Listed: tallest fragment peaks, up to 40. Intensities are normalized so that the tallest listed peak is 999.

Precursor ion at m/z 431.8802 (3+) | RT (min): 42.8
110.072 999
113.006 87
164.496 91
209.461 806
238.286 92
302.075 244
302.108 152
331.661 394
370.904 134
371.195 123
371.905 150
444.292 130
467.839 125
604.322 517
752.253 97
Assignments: Imm-H (110.072), y6++ (371.195), y4+ (444.292), y5+ (604.322)
Candidate: HGATWHC(+57.02)IVGR [90%]
Modified residues: carbamidomethylation on C7; Elemental formula: C56H84N20O14S; Error: -0.7 ppm; Explained intensity: 43%; Bonds covered: 3 of 10; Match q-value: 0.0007

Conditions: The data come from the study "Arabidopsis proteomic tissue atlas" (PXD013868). The sample under study is from Arabidopsis thaliana. Sample details: strain: Columbia-0; genotype: wild type. Digestion was done with trypsin. Measured on Q Exactive HF (HCD).